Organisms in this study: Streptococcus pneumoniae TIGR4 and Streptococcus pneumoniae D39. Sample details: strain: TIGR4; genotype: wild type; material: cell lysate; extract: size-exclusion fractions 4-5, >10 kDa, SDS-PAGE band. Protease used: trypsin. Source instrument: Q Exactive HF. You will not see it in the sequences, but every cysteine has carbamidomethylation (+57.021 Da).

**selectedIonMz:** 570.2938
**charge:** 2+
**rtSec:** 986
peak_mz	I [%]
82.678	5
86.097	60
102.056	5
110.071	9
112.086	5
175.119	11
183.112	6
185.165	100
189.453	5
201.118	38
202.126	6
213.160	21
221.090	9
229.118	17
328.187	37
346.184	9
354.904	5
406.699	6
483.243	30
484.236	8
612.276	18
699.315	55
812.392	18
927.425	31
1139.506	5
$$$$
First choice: VIDISEHNGR
Conf.: almost certain, 99%
Theoretical neutral mass: 1138.5731 Da
Error: -0.0 ppm
Backbone bonds with an ion: 7 of 9
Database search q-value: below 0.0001
Observed mass: 1138.573 Da
Residues the ladder does not order: V1-I2, N8-G9
Fragment assignments:
175.119: y(1)
346.184: y(3)
483.243: y(4)
612.276: y(5)
699.315: y(6)
812.392: y(7)
406.699: y(7)^2
927.425: y(8)
213.160: b(2)
328.187: b(3)
185.165: a(2)
229.118: int. ID
86.097: immonium L/I
102.056: immonium E
110.071: immonium H
112.086: immonium R-17